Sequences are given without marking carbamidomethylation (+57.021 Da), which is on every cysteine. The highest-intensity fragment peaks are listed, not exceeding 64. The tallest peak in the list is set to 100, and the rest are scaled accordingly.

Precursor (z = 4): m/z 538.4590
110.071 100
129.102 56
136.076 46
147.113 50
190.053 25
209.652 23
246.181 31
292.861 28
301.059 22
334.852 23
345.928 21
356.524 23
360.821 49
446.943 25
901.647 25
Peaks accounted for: no assignments
Top hit: not identified
Measured neutral mass: 2149.807 Da

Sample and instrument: Species in the dataset: Spodoptera frugiperda and Trichoplusia ni. Sample conditions: strain: Sf21; material: cells; extract: tryptic peptides, high pH reversed-phase prefractionated; method: MaxQuant Andromeda peak list, HCD FTMS. Protein cleavage by trypsin. The software merged each recognised isotope cluster into one peak at charge 1.